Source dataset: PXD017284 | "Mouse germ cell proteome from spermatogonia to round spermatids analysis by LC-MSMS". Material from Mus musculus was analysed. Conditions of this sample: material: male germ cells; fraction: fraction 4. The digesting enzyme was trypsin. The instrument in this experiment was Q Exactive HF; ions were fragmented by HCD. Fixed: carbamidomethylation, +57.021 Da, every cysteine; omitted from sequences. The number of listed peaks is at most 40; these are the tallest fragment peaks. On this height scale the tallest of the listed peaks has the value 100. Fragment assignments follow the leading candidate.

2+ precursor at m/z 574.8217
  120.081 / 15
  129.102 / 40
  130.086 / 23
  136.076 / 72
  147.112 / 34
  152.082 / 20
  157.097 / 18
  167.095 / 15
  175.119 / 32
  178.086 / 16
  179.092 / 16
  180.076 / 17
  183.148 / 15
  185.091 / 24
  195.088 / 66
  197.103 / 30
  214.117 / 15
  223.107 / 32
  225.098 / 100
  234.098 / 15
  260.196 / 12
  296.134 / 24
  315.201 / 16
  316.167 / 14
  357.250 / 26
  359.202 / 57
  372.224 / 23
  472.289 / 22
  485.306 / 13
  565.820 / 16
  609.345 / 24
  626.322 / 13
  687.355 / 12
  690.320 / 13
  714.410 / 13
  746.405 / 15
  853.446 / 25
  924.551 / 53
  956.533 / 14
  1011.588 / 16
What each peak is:
y1 +K 147.112
y3 +PA 315.201
y4 +G 372.224
y5 +L 485.306
y7 +TQ 714.410
y9 +PL 924.551
y10 +S 1011.588
b2 +HS 225.098
y1-H2O 129.102
y1-NH3 130.086
a2 197.103
precursor-H2O^2 565.820
Proposed sequence: HSPLTQLGPAK (confidence 99%)
Chemical formula: C51H85N15O15
Calculated mass: 1147.6350 Da
Explained intensity: 36%
Bonds covered: 7 of 10
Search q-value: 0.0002
From protein: Small ribosomal subunit protein bS1m (Mrps28, Q9CY16)
Location: 85-95
Species: Mus musculus
Neutral mass: 1147.629 Da